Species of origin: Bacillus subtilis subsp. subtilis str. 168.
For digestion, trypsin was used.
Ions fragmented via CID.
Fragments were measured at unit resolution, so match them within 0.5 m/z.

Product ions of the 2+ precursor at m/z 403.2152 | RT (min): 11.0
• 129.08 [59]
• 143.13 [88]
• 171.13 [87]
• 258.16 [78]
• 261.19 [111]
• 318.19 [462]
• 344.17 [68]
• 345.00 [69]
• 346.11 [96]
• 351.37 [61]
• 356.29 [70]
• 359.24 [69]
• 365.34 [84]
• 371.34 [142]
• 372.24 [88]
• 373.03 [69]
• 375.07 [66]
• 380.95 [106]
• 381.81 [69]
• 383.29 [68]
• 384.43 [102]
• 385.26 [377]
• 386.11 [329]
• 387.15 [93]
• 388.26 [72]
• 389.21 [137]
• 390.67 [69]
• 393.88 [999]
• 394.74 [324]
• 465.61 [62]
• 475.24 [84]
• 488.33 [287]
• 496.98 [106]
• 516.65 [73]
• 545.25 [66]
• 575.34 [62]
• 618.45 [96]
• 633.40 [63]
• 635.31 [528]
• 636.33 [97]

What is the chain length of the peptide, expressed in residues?
7 residues in total.

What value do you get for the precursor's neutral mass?
804.416 Da, from (m/z − 1.00728) × 2.

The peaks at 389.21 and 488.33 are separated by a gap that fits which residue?
With a residue mass of 99.07, valine (V) matches the gap of 99.12.

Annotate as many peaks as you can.
261.19 (y2); 389.21 (y3); 488.33 (y4); 635.31 (y5); 171.13 (b2); 318.19 (b3); 545.25 (b5); 129.08 (y1-18); 143.13 (a2); 393.88 (precursor-18^2+); 636.33 (y5 13C)

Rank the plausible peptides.
GLM(+15.99)VQNK, 99%

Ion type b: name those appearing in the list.
b2, b3 and b5.

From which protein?
Major biofilm matrix component (tasA, P54507), residues 210 to 216.